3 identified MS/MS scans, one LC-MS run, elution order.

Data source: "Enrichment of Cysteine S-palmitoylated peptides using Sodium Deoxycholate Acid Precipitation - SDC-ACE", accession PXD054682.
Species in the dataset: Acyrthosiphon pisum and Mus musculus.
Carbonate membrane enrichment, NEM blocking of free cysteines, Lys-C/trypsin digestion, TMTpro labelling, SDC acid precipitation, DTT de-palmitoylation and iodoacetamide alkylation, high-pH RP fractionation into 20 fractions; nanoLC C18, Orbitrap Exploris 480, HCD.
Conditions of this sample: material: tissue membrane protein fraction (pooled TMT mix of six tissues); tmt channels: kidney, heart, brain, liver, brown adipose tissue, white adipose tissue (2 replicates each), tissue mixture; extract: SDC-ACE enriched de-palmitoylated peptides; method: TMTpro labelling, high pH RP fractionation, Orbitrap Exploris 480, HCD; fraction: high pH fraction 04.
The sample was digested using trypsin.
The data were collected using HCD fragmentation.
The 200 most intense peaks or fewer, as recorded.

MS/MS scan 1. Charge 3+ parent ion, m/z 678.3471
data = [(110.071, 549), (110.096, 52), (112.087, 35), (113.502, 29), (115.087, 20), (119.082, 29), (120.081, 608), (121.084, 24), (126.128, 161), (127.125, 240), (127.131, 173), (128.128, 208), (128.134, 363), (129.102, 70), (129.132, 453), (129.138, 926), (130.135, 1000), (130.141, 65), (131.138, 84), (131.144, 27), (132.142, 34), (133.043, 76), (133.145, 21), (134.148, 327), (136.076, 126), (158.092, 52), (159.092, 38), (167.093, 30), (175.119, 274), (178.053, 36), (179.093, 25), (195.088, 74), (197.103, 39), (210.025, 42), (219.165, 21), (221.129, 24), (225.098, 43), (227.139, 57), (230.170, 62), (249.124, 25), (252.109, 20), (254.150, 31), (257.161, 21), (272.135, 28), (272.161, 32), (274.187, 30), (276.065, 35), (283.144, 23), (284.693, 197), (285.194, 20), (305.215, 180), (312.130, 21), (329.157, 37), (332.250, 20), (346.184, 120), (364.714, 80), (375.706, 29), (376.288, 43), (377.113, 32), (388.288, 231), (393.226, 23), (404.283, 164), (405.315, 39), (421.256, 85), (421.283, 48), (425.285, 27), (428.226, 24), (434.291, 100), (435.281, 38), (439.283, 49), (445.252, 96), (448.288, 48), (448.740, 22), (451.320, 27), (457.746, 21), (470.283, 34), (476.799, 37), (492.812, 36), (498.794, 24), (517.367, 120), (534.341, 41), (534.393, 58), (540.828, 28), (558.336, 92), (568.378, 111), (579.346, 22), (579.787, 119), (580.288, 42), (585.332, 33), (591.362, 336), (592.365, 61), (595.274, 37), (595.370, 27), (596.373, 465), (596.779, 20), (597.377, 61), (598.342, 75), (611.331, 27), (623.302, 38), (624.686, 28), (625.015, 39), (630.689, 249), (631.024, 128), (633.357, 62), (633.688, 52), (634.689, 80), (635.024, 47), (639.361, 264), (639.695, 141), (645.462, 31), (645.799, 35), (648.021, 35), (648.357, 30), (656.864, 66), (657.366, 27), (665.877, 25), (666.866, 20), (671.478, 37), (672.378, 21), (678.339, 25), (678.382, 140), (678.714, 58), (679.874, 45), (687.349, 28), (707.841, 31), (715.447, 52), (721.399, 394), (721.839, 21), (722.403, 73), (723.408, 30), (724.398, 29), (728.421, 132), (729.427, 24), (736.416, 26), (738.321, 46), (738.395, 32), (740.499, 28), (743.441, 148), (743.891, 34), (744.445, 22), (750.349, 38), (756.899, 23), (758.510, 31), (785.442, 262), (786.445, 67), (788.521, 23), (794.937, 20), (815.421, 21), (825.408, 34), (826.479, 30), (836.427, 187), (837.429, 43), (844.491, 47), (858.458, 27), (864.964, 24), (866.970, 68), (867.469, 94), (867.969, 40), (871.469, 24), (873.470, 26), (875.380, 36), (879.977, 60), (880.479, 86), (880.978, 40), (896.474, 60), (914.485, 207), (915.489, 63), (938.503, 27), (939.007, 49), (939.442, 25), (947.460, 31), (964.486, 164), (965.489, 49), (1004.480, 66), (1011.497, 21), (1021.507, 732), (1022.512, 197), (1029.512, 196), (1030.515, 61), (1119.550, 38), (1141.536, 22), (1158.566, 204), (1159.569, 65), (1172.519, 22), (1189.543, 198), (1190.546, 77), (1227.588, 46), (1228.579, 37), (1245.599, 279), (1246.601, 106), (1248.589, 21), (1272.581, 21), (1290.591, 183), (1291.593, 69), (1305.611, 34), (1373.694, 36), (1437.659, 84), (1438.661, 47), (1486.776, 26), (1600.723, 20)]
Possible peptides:
  K[+304.2071]YFTC[+57.0215]DEGHGIFVR, 95%
Precursor error: +1.6 ppm
Intensity explained: 54%
Species: Mus musculus
Measured neutral mass: 2032.019 Da
Fragment matches:
175.119: y1 +R
274.187: y2 +V
421.256: y3 +F
534.341: y4 +I
591.362: y5 +G
728.421: y6 +H
364.714: y6²⁺
785.442: y7 +G
393.226: y7²⁺
914.485: y8 +E
457.746: y8²⁺
1029.512: y9 +D
1189.543: y10 +C[+57.0215]
595.274: y10²⁺
1290.591: y11 +T
1437.659: y12 +F
1600.723: y13 +Y
596.373: b2 +K[+304.2071]Y
743.441: b3 +F
844.491: b4 +T
1119.550: b6 +C[+57.0215]D
1248.589: b7 +E
1305.611: b8 +G
721.839: b9²⁺ +H
750.349: b10²⁺ +G
158.092: y1-NH3
257.161: y2-NH3
896.474: y8-H2O
448.740: y8-H2O²⁺
1011.497: y9-H2O
1172.519: y10-NH3
1272.581: y11-H2O
579.346: b2-NH3
826.479: b4-H2O
405.315: a1
568.378: a2
715.447: a3
167.093: int. GH-CO
195.088: int. GH
221.129: int. FT-CO
249.124: int. FT
252.109: int. GHG
276.065: int. C[+57.0215]D
377.113: int. TC[+57.0215]D
110.071: imm H
112.087: imm R-NH3
120.081: imm F
133.043: imm C(cam)
136.076: imm Y
305.215: whole tag
126.128: reporter ion
127.125: reporter ion
127.131: reporter ion
128.128: reporter ion
128.134: reporter ion
129.132: reporter ion
129.138: reporter ion
130.135: reporter ion
130.141: reporter ion
131.138: reporter ion
131.144: reporter ion
132.142: reporter ion
133.145: reporter ion
134.148: reporter ion
121.084: imm F isotope
592.365: y5 isotope
597.377: b2 isotope
729.427: y6 isotope
744.445: b3 isotope
786.445: y7 isotope
915.489: y8 isotope
1030.515: y9 isotope
1190.546: y10 isotope
1291.593: y11 isotope
1438.661: y12 isotope

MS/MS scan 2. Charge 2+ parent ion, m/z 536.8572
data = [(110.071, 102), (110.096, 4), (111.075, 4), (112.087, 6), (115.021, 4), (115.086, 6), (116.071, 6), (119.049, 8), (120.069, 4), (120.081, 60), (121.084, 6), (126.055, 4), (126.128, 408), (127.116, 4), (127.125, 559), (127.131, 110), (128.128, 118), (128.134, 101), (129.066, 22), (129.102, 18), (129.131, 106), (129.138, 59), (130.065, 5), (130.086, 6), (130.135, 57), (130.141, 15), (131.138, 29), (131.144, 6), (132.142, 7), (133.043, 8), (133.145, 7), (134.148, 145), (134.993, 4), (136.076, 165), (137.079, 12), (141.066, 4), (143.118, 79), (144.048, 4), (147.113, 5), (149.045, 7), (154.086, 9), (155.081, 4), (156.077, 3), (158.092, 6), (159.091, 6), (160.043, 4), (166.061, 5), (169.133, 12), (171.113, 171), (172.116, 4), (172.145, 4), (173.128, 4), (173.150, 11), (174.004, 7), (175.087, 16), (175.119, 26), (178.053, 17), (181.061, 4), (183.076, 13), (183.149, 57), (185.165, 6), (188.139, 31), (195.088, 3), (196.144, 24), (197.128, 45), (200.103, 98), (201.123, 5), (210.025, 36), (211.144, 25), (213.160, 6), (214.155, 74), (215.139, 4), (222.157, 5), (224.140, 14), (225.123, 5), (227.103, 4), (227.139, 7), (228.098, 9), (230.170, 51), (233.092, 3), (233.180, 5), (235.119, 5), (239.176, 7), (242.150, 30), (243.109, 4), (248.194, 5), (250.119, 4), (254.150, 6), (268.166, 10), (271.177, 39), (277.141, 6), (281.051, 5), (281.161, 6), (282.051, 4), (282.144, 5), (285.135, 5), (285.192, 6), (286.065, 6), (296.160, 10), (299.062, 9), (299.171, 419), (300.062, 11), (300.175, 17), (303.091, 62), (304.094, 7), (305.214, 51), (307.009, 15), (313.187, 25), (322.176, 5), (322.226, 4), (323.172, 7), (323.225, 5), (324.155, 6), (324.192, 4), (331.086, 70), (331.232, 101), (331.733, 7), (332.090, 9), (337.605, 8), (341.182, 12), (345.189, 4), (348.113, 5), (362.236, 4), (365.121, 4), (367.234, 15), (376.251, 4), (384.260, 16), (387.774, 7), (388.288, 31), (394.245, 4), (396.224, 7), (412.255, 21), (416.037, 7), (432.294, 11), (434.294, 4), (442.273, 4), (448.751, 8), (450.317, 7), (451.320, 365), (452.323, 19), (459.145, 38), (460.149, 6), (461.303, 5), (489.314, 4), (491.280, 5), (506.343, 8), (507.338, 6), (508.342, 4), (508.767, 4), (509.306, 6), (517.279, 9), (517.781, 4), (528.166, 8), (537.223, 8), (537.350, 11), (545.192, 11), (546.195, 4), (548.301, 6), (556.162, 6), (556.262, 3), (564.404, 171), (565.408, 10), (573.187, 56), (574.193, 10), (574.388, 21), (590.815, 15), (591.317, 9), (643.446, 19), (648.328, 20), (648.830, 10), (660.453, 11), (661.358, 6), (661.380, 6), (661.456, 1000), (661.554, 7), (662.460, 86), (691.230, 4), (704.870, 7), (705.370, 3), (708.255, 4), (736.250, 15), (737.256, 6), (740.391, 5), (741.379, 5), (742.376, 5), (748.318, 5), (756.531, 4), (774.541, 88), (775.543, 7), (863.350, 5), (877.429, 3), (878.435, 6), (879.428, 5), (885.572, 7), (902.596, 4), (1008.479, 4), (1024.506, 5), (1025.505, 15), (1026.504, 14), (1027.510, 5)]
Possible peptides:
  VAQLPLK[+304.2071], 98%
Precursor error: +2.0 ppm
Intensity explained: 71%
Species: Mus musculus
Measured neutral mass: 1071.700 Da
Fragment matches:
451.320: y1 +K[+304.2071]
564.404: y2 +L
661.456: y3 +P
774.541: y4 +L
387.774: y4²⁺
902.596: y5 +Q
171.113: b2 +VA
299.171: b3 +Q
412.255: b4 +L
509.306: b5 +P
434.294: y1-NH3
643.446: y3-H2O
756.531: y4-H2O
885.572: y5-NH3
281.161: b3-H2O
282.144: b3-NH3
394.245: b4-H2O
143.118: a2
271.177: a3
384.260: a4
183.149: int. LP-CO
200.103: int. AQ
211.144: int. LP
214.155: int. QL-CO
242.150: int. QL
313.187: int. AQL
305.214: whole tag
126.128: reporter ion
127.125: reporter ion
127.131: reporter ion
128.128: reporter ion
128.134: reporter ion
129.131: reporter ion
129.138: reporter ion
130.135: reporter ion
130.141: reporter ion
131.138: reporter ion
131.144: reporter ion
132.142: reporter ion
133.145: reporter ion
134.148: reporter ion
172.116: b2 isotope
300.175: b3 isotope
452.323: y1 isotope
565.408: y2 isotope
662.460: y3 isotope
775.543: y4 isotope

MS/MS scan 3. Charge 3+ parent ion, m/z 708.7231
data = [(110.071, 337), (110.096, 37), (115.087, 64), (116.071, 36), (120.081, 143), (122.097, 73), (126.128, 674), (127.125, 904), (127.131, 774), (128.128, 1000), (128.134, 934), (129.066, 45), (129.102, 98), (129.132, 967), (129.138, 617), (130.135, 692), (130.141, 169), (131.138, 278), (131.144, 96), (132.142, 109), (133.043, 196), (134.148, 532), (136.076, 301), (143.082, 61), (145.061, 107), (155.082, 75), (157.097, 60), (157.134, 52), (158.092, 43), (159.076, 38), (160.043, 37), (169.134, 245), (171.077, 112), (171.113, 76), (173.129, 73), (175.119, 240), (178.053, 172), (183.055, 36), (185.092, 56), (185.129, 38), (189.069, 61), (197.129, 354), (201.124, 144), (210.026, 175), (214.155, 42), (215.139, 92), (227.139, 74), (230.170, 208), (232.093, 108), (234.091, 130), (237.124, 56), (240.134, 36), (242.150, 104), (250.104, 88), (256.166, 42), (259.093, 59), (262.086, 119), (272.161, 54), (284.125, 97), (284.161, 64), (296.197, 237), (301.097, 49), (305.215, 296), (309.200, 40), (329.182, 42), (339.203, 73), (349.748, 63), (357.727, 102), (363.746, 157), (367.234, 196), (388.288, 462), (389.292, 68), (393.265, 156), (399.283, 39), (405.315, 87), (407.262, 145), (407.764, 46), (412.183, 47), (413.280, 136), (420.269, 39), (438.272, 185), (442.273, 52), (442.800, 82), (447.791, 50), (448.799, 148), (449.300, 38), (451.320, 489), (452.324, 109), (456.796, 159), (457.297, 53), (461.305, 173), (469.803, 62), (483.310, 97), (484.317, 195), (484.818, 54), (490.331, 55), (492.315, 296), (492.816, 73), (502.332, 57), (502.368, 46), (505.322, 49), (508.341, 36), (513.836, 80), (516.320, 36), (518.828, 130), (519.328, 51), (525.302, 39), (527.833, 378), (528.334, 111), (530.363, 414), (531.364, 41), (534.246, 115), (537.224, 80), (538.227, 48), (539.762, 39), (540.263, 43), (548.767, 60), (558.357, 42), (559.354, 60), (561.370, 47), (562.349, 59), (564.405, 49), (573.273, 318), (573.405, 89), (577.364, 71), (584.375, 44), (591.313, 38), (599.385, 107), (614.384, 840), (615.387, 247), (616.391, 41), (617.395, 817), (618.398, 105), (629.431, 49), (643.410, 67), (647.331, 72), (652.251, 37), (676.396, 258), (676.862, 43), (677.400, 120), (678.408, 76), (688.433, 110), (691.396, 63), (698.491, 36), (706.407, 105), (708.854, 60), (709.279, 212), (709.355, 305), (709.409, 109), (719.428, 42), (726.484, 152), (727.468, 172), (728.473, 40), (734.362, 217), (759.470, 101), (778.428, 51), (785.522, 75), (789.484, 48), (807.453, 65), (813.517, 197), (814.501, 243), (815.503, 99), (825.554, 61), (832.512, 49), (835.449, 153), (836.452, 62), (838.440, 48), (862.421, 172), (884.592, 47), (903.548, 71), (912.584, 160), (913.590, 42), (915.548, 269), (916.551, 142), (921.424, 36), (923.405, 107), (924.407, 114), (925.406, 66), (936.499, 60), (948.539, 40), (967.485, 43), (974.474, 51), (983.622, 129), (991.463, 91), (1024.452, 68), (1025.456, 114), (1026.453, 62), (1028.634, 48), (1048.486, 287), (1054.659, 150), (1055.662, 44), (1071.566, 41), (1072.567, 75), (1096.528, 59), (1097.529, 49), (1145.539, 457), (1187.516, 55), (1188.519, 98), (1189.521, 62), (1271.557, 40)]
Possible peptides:
  C[+57.0215]TGSK[+304.2071]EEITSIYK[+304.2071], 99%
Precursor error: +2.1 ppm
Intensity explained: 41%
Species: Mus musculus
Measured neutral mass: 2123.147 Da
Fragment matches:
451.320: y1 +K[+304.2071]
614.384: y2 +Y
727.468: y3 +I
814.501: y4 +S
915.548: y5 +T
1028.634: y6 +I
262.086: b2 +C[+57.0215]T
838.440: b5 +GSK[+304.2071]
967.485: b6 +E
1096.528: b7 +E
548.767: b7²⁺
301.097: b3-H2O
539.762: b7-H2O²⁺
234.091: a2
133.043: imm C(cam)
136.076: imm Y
305.215: whole tag
126.128: reporter ion
127.125: reporter ion
127.131: reporter ion
128.128: reporter ion
128.134: reporter ion
129.132: reporter ion
129.138: reporter ion
130.135: reporter ion
130.141: reporter ion
131.138: reporter ion
131.144: reporter ion
132.142: reporter ion
134.148: reporter ion
452.324: y1 isotope
540.263: b7-H2O²⁺ isotope
615.387: y2 isotope
616.391: y2 2nd isotope
728.473: y3 isotope
815.503: y4 isotope
916.551: y5 isotope
1097.529: b7 isotope